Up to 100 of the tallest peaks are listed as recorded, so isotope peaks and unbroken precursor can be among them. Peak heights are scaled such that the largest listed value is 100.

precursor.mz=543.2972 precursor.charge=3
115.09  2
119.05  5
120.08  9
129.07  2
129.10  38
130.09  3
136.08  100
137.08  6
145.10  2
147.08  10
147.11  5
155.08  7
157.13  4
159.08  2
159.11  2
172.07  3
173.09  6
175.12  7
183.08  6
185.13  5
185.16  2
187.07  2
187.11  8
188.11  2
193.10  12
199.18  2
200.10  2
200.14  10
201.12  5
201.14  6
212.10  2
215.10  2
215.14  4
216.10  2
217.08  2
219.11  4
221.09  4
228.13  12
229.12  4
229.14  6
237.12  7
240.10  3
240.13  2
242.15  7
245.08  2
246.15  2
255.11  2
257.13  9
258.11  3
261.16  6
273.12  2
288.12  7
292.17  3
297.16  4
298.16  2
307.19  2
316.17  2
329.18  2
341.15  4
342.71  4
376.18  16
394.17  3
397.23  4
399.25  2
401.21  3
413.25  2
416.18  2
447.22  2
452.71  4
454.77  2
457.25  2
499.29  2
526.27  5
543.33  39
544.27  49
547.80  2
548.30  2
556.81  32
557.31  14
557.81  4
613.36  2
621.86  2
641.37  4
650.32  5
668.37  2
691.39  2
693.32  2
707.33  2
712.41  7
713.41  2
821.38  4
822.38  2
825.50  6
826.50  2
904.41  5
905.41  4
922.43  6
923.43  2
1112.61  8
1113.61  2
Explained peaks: 147.08 -> y2 | 457.25 -> b4 | 641.37 -> b6 | 712.41 -> b7 | 825.50 -> b8 | 413.25 -> b8++ | 499.29 -> b10++ | 1112.61 -> b11 | 556.81 -> b11++ | 129.07 -> y2-H2O | 257.13 -> y3-H2O | 258.11 -> y3-NH3 | 454.77 -> b9-H2O++ | 547.80 -> b11-H2O++ | 668.37 -> b13-H2O++ | 548.30 -> b11-H2O++ iso1 | 557.31 -> b11++ iso1 | 557.81 -> b11++ iso2 | 713.41 -> b7 iso1 | 826.50 -> b8 iso1 | 1113.61 -> b11 iso1
Suggested sequence: RKGDLAALTADLQQAG
Probability correct: 0.99
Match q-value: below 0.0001; Protein match: Toluene tolerance family protein (Pden_2034, A1B3N2); Protein's organism: Paracoccus denitrificans; Neutral mass: 1626.870 Da

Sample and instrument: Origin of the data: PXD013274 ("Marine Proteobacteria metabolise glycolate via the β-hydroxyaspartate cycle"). Sampled organism(s): Paracoccus denitrificans PD1222. Conditions of this sample: strain: PD1222; material: cells; time: mid-exponential phase; extract: SDS lysate, tryptic peptides (SP3). Enzymatic digestion was performed using trypsin. Instrument for these spectra: Q Exactive.